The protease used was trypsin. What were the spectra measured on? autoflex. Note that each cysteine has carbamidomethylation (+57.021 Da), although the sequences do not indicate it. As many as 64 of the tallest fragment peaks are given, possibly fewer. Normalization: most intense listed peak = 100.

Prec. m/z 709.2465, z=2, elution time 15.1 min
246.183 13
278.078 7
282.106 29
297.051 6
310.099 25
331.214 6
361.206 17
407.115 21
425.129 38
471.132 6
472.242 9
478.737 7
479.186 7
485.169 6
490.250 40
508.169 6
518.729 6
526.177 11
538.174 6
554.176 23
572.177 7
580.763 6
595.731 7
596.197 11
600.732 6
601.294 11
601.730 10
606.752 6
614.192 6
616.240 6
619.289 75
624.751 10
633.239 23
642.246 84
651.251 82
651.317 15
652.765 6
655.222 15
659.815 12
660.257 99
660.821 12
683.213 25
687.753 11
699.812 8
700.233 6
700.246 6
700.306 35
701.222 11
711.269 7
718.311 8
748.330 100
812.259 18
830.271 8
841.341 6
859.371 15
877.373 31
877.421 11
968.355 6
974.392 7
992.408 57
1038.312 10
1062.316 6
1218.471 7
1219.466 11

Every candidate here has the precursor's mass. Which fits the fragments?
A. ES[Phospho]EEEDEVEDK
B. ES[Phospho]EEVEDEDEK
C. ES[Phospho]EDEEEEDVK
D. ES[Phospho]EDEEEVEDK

C: ES[Phospho]EDEEEEDVK.

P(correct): 0.99
Peaks accounted for: 246.18: y2; 297.05: b2; 361.21: y3; 472.24: y4-H2O; 490.25: y4; 572.18: b5-H3PO4; 595.73: y10-H3PO4^2; 601.29: y5-H2O; 619.29: y5; 660.26: prec-H3PO4^2; 700.25: prec-H2O^2; 701.22: b6-H3PO4; 748.33: y6; 830.27: b7-H3PO4; 859.37: y7-H2O; 877.37: y7; 974.39: y8-H2O; 992.41: y8